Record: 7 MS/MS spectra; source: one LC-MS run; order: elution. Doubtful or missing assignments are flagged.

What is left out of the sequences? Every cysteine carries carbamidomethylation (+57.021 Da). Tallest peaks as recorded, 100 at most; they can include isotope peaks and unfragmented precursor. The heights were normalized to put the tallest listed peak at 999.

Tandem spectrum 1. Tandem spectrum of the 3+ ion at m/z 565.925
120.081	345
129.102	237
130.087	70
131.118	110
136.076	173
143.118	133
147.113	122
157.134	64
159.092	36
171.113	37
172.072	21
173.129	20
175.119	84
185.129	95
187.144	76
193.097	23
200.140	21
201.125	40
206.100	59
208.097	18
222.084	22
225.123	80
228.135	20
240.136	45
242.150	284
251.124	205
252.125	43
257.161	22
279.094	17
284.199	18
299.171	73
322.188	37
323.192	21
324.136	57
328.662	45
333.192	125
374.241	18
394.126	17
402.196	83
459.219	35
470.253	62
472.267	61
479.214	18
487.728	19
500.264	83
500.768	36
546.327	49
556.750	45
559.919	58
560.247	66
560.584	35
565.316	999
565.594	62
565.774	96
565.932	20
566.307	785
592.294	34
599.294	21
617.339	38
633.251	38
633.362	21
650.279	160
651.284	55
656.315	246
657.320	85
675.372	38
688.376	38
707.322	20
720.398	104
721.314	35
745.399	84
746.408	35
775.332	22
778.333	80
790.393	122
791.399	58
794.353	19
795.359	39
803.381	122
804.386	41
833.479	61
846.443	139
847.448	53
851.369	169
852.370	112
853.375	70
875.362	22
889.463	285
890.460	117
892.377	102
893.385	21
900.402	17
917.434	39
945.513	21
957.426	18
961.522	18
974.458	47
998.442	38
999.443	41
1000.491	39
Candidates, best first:
#1 KQDYDAGNFGEHWK via the M+1 peak: 99%
Calculated mass: 1693.7485 Da | Intensity explained: 32% | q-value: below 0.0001 | From protein: Uncharacterized protein (PSYICH_LOCUS4384, A0A9P0CR35) | Species: Psylliodes chrysocephalus | Order not fixed by the main ion series: K1-Q2, D3-D5
Fragment annotation: 120.081 b2-H2O++ | 129.102 y1-H2O | 130.087 y1-NH3 | 136.076 imm. Y | 147.113 y1 | 159.092 imm. W | 240.136 b2-NH3 | 257.161 b2 | 328.662 y5++ | 333.192 y2 | 394.126 DYD internal | 402.196 y6++ | 459.219 y7++ | 470.253 y3 | 479.214 y8-NH3++ | 487.728 y8++ | 559.919 prec-NH3+++ | 565.594 prec+++ | 565.932 prec+++ isotope | 599.294 y4 | 633.251 b5-NH3 | 650.279 b5 | 651.284 b5 isotope | 656.315 y5 | 657.320 y5 isotope | 721.314 b6 | 775.332 y13-NH3++ | 778.333 b7 | 803.381 y6 | 804.386 y6 isotope | 875.362 b8-NH3 | 892.377 b8 | 893.385 b8 isotope | 900.402 y7-NH3 | 917.434 y7 | 957.426 y8-NH3 | 974.458 y8

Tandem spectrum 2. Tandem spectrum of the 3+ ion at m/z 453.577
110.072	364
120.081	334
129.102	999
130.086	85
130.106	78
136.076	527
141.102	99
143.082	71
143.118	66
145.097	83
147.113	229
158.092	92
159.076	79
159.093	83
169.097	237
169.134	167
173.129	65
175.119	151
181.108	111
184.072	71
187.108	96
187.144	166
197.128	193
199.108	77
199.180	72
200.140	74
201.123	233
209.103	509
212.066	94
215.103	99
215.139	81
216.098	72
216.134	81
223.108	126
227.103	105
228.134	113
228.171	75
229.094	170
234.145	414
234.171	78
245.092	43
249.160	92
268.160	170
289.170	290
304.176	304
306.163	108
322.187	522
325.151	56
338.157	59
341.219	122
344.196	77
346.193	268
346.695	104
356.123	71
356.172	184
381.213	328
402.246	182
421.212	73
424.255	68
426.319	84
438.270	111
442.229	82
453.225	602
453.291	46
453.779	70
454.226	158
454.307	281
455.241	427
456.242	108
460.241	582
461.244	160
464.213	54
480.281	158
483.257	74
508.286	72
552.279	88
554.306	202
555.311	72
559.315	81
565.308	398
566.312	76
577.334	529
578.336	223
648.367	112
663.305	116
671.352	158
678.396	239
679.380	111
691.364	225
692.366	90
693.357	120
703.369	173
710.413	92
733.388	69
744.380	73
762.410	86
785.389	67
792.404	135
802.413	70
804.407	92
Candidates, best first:
#1 HAFVVTGSVPESK via the M+1 peak: 99%
Calculated mass: 1356.7038 Da | Intensity explained: 32% | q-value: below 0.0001 | From protein: Sarcosine dehydrogenase (PSYICH_LOCUS4877, A0A9P0GBV2) | Species: Psylliodes chrysocephalus | Order not fixed by the main ion series: H1-A2, G7-S8, P10-E11
Fragment annotation: 110.072 imm. H | 120.081 imm. F | 129.102 y1-H2O | 130.086 y1-NH3 | 130.106 y1-H2O isotope | 147.113 y1 | 181.108 a2 | 209.103 b2 | 216.134 y2-H2O | 234.145 y2 | 338.157 b3-H2O | 356.172 b3 | 442.229 y4-H2O | 455.241 b4 | 456.242 b4 isotope | 460.241 y4 | 461.244 y4 isotope | 554.306 b5 | 555.311 b5 isotope | 559.315 y5 | 703.369 y7 | 804.407 y8

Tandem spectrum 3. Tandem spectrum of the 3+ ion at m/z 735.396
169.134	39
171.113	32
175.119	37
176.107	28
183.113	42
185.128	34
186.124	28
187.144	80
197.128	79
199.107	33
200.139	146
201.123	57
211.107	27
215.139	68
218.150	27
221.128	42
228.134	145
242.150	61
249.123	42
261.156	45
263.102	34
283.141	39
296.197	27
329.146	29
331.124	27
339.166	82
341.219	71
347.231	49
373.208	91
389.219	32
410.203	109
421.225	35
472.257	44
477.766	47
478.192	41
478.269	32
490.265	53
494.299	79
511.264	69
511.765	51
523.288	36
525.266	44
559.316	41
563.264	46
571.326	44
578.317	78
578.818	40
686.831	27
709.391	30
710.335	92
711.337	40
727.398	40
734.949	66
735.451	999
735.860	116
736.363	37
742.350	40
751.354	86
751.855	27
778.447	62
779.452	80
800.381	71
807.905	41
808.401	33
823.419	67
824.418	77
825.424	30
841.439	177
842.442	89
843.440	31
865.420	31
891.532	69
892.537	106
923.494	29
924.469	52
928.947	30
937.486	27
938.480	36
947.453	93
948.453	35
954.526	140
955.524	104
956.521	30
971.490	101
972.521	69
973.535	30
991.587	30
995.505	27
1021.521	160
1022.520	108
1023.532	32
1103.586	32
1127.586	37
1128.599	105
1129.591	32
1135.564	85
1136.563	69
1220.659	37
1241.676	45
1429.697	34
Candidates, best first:
#1 KLTDTPANLLNPTIFSEEAK via the M+2 peak: 99%
Calculated mass: 2201.1580 Da | Intensity explained: 31% | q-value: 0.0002 | From protein: Cytosol aminopeptidase (PSYICH_LOCUS6990, A0A9P0CPN5) | Species: Psylliodes chrysocephalus | Order not fixed by the main ion series: K1-A7, S16-E18, A19-K20
Fragment annotation: 200.139 y2-H2O | 201.123 y2-NH3 | 218.150 y2 | 283.141 PAN internal | 341.219 NLL internal | 421.225 b8++ | 477.766 b9++ | 478.269 b9++ isotope | 511.264 y9++ | 511.765 y9++ isotope | 563.264 y5 | 709.391 b7-H2O | 710.335 y6 | 711.337 y6 isotope | 727.398 b7 | 823.419 y7 | 824.418 b8-NH3 | 825.424 b8-NH3 isotope | 841.439 b8 | 842.442 b8 isotope | 843.440 b8 2nd isotope | 924.469 y8 | 954.526 b9 | 955.524 b9 isotope | 956.521 b9 2nd isotope | 1021.521 y9 | 1022.520 y9 isotope | 1023.532 y9 2nd isotope | 1135.564 y10 | 1136.563 y10 isotope

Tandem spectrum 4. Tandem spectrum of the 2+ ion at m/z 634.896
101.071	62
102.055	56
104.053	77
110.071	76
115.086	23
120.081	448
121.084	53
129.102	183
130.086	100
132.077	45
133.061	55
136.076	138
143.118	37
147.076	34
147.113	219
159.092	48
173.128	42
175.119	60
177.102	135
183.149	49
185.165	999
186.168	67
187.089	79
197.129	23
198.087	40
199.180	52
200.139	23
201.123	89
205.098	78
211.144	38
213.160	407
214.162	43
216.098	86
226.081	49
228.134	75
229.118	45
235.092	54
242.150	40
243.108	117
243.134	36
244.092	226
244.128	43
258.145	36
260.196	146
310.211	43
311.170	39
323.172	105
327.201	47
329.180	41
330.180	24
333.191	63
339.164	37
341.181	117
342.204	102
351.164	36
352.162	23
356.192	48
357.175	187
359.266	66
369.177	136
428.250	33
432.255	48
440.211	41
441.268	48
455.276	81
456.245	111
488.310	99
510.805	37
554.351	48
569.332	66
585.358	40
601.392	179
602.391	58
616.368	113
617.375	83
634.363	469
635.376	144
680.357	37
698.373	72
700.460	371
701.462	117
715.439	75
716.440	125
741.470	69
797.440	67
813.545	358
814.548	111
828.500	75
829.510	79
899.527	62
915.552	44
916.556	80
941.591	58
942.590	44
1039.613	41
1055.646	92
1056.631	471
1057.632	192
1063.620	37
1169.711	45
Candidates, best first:
#1 VLN[Deamidated]QIVLEVLK: 55%
#2 VLNQ[Deamidated]IVLEVLK: 40%
The peaks do not settle the modification site.
From protein: Uncharacterized protein (PSYICH_LOCUS1829, A0A9P0CFR6) | Species: Psylliodes chrysocephalus
Fragment annotation (best match): 101.071 imm. Q | 102.055 imm. E | 129.102 y1-H2O | 130.086 y1-NH3 | 147.113 y1 | 185.165 a2 | 186.168 a2 isotope | 201.123 LN[Deamidated]-CO internal | 213.160 b2 | 214.162 b2 isotope | 216.098 N[Deamidated]Q-CO internal | 229.118 LN[Deamidated] internal | 242.150 QI internal | 243.134 LE internal | 244.092 N[Deamidated]Q internal | 260.196 y2 | 342.204 VLE internal | 357.175 LN[Deamidated]Q internal | 359.266 y3 | 428.250 a4 | 441.268 VLEV internal | 456.245 b4 | 488.310 y4 | 569.332 b5 | 585.358 y10++ | 601.392 y5 | 602.391 y5 isotope | 700.460 y6 | 701.462 y6 isotope | 813.545 y7 | 814.548 y7 isotope | 1039.613 y9-NH3 | 1056.631 y9 | 1057.632 y9 isotope | 1169.711 y10

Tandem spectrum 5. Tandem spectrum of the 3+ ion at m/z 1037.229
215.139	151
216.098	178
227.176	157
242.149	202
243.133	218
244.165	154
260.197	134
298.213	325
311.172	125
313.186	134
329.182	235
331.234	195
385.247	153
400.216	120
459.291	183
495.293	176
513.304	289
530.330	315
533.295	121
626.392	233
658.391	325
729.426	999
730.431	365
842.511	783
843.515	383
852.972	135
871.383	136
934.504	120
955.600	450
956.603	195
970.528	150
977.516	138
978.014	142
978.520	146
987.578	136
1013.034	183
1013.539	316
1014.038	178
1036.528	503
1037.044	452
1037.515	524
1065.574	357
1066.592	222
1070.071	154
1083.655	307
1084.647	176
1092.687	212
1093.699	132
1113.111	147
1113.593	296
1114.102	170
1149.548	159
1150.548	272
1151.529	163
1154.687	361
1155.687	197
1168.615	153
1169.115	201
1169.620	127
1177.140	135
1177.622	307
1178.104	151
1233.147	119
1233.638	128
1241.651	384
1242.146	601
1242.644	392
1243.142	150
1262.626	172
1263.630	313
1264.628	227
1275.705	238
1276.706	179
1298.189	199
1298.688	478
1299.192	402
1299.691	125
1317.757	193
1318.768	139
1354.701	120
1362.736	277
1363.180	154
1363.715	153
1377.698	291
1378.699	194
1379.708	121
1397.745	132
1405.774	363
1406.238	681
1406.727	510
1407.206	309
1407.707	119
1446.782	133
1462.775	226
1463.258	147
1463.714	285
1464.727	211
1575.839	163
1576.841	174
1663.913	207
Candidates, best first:
#1 ALISQLEQSIASYKEEYAQLIAQAQAIK via the M+2 peak: 99%
Calculated mass: 3106.6550 Da | Intensity explained: 54% | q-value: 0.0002 | From protein: Dynein heavy chain, cytoplasmic (PSYICH_LOCUS14417, A0A9P0D5D5) | Species: Psylliodes chrysocephalus | Order not fixed by the main ion series: A1-I3, Y13-K14, I27-K28
Fragment annotation: 215.139 LE-CO internal | 216.098 SQ internal | 227.176 LI internal | 242.149 QL internal | 243.133 LE internal | 260.197 y2 | 298.213 b3 | 311.172 ISQ-H2O internal | 313.186 AQL internal | 329.182 ISQ internal | 331.234 y3 | 385.247 b4 | 459.291 y4 | 495.293 b5-H2O | 513.304 b5 | 530.330 y5 | 626.392 b6 | 658.391 y6 | 729.426 y7 | 730.431 y7 isotope | 842.511 y8 | 843.515 y8 isotope | 955.600 y9 | 956.603 y9 isotope | 970.528 b9 | 977.516 y17++ | 978.014 y17++ isotope | 978.520 y17++ 2nd isotope | 1013.034 y18++ | 1013.539 y18++ isotope | 1014.038 y18++ 2nd isotope | 1065.574 b10-H2O | 1066.592 b10-NH3 | 1083.655 y10 | 1113.111 y20++ | 1154.687 y11 | 1155.687 y11 isotope | 1168.615 y21-NH3++ | 1169.115 y21-NH3++ isotope | 1169.620 y21-NH3++ 2nd isotope | 1177.140 y21++ | 1233.147 y22-NH3++ | 1241.651 b12 | 1242.644 b12 isotope | 1298.189 y23++ | 1298.688 y23++ isotope | 1299.192 y23++ 2nd isotope | 1299.691 y23++ 3rd isotope | 1317.757 y12 | 1318.768 y12 isotope | 1446.782 y13 | 1575.839 y14 | 1576.841 y14 isotope

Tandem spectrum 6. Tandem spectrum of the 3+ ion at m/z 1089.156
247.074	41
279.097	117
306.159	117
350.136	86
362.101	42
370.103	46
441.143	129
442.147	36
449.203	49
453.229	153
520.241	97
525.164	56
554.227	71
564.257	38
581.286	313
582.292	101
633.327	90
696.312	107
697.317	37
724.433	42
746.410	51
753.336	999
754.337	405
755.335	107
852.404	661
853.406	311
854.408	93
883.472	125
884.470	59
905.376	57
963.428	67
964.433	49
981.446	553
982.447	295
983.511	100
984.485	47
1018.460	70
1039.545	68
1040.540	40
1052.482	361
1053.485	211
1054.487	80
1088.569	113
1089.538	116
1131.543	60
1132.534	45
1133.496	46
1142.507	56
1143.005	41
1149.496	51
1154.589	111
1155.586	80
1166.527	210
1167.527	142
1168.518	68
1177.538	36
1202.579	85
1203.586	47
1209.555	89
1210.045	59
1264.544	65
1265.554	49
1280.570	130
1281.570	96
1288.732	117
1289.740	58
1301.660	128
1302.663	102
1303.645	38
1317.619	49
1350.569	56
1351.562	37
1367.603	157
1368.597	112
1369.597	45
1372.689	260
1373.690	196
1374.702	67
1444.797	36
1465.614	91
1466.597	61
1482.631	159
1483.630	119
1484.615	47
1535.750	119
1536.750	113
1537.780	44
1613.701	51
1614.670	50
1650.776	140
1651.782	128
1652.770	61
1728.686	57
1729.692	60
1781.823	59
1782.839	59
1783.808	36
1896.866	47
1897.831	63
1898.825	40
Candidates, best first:
#1 GLYDAILHVGDFAYDMDSNNAEVGDQFMR via the M+2 peak: 99%
Calculated mass: 3262.4336 Da | Intensity explained: 78% | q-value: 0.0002 | From protein: Purple acid phosphatase (PSYICH_LOCUS823, A0A9P0CID5) | Species: Psylliodes chrysocephalus | Order not fixed by the main ion series: G1-D4, V9-D11, M28-R29
Fragment annotation: 247.074 DM internal | 279.097 YD internal | 306.159 y2 | 350.136 YDA internal | 362.101 DMD internal | 449.203 b4 | 453.229 y3 | 520.241 b5 | 525.164 YDMD internal | 564.257 y4-NH3 | 581.286 y4 | 582.292 y4 isotope | 633.327 b6 | 696.312 y5 | 697.317 y5 isotope | 746.410 b7 | 753.336 y6 | 754.337 y6 isotope | 755.335 y6 2nd isotope | 852.404 y7 | 853.406 y7 isotope | 854.408 y7 2nd isotope | 883.472 b8 | 884.470 b8 isotope | 963.428 y8-H2O | 964.433 y8-H2O isotope | 981.446 y8 | 982.447 y8 isotope | 1052.482 y9 | 1053.485 y9 isotope | 1054.487 y9 2nd isotope | 1133.496 b21-NH3++ | 1149.496 y10-NH3 | 1154.589 b11 | 1155.586 b11 isotope | 1166.527 y10 | 1167.527 y10 isotope | 1280.570 y11 | 1281.570 y11 isotope | 1301.660 b12 | 1302.663 b12 isotope | 1350.569 y12-NH3 | 1351.562 y12-NH3 isotope | 1367.603 y12 | 1368.597 y12 isotope | 1369.597 y12 2nd isotope | 1372.689 b13 | 1373.690 b13 isotope | 1374.702 b13 2nd isotope | 1482.631 y13 | 1483.630 y13 isotope | 1535.750 b14 | 1536.750 b14 isotope | 1650.776 b15 | 1651.782 b15 isotope | 1728.686 y15 | 1729.692 y15 isotope | 1781.823 b16 | 1782.839 b16 isotope | 1896.866 b17

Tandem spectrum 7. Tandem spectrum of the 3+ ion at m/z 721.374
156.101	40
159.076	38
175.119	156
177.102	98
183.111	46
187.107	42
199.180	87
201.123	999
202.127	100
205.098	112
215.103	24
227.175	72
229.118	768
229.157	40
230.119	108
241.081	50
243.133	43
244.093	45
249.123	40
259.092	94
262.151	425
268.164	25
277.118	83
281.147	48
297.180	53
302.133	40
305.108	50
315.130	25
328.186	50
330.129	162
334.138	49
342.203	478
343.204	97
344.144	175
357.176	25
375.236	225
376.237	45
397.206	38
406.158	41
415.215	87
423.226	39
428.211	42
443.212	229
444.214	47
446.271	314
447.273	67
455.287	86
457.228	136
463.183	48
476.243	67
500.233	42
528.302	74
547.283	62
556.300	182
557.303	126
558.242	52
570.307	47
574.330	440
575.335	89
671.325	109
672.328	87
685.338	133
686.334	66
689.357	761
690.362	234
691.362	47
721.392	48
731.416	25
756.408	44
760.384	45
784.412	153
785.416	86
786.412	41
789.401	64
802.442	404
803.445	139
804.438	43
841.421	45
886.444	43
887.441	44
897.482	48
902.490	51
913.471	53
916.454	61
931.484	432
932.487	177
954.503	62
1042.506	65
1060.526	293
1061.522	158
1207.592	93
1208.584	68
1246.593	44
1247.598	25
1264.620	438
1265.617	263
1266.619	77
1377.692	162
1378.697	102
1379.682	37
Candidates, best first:
#1 DIILDDVLGFEELDQALSR via the M+1 peak: 99%
Calculated mass: 2160.0950 Da | Intensity explained: 84% | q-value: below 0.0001 | From protein: Myosin motor domain-containing protein (PSYICH_LOCUS3496, A0A9P0CE47) | Species: Psylliodes chrysocephalus | Order not fixed by the main ion series: D1-I2
Fragment annotation: 175.119 y1 | 177.102 GF-CO internal | 187.107 DV-CO internal | 199.180 II-CO internal | 201.123 a2 | 202.127 a2 isotope | 205.098 GF internal | 215.103 DV internal | 227.175 II internal | 229.118 b2 | 241.081 EE-H2O internal | 243.133 EL internal | 244.093 DQ internal | 249.123 FE-CO internal | 259.092 EE internal | 262.151 y2 | 277.118 FE internal | 315.130 DQA internal | 328.186 DVL internal | 330.129 DDV internal | 334.138 GFE internal | 342.203 b3 | 343.204 b3 isotope | 344.144 LDD internal | 357.176 LDQ internal | 375.236 y3 | 376.237 y3 isotope | 406.158 FEE internal | 428.211 LDQA internal | 443.212 LDDV internal | 444.214 LDDV internal isotope | 446.271 y4 | 447.273 y4 isotope | 455.287 b4 | 457.228 ILDD internal | 463.183 GFEE internal | 570.307 b5 | 574.330 y5 | 575.335 y5 isotope | 685.338 b6 | 689.357 y6 | 690.362 y6 isotope | 691.362 y6 2nd isotope | 756.408 a7 | 784.412 b7 | 785.416 b7 isotope | 786.412 b7 2nd isotope | 802.442 y7 | 803.445 y7 isotope | 897.482 b8 | 913.471 y8-H2O | 931.484 y8 | 932.487 y8 isotope | 954.503 b9 | 1042.506 y9-H2O | 1060.526 y9 | 1061.522 y9 isotope | 1207.592 y10 | 1246.593 y11-H2O | 1247.598 y11-H2O isotope | 1264.620 y11 | 1265.617 y11 isotope | 1266.619 y11 2nd isotope | 1377.692 y12 | 1378.697 y12 isotope

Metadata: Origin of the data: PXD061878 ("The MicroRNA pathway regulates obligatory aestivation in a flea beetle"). Source species: Psylliodes chrysocephalus. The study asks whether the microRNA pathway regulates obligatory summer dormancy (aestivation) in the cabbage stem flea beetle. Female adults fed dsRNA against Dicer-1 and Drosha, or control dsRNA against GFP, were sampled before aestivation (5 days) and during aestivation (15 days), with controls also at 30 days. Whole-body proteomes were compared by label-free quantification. Experimental condition: material: whole body, adult females (pool of 4). Digestion enzyme: trypsin. Peptides were fragmented with HCD and the spectra were recorded on Q Exactive.